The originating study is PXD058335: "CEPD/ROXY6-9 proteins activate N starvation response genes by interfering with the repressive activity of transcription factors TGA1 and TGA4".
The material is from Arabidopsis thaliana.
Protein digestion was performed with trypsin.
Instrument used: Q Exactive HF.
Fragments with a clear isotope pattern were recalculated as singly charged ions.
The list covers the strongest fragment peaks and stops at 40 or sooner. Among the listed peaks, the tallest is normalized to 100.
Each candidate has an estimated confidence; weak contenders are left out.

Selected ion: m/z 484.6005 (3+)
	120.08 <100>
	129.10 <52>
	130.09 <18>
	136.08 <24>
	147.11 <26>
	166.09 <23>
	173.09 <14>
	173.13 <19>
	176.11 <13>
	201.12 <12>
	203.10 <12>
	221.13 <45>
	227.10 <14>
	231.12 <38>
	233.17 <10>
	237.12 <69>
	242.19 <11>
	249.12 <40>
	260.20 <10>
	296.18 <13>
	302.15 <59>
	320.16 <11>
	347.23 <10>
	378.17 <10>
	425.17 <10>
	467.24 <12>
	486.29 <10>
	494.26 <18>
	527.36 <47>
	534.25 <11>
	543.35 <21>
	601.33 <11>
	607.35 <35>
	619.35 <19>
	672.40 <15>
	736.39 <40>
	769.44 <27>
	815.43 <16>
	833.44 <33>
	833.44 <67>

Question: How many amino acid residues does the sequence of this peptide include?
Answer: The peptide is 12 residues long.

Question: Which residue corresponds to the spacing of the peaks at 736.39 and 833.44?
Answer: They sit 97.05 apart, and that matches proline (P) (residue mass 97.05).

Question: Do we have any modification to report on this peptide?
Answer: Yes. Mods: oxidation on M9.

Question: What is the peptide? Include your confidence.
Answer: {"LKTEFPELM(+15.99)SIK": 0.99}

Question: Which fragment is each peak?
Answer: 120.08 is imm. F | 129.10 is y1-H2O | 130.09 is y1-NH3 | 147.11 is y1 | 242.19 is b2 | 260.20 is y2 | 347.23 is y3 | 378.17 is int(TEF) | 494.26 is y4 | 543.35 is y5-CH4SO | 601.33 is b5-H2O | 607.35 is y5 | 619.35 is b5 | 672.40 is y6-CH4SO | 736.39 is y6 | 769.44 is y7-CH4SO | 815.43 is y7-H2O | 833.44 is y7

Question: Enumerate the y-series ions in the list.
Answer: y1, y2, y3, y4, y5, y6 and y7.

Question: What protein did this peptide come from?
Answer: Bifunctional dTDP-4-dehydrorhamnose 3,5-epimerase/dTDP-4-dehydrorhamnose reductase (NRS/ER, Q9LQ04), residues 272 to 283 (not unique: other genes encoding it, 2).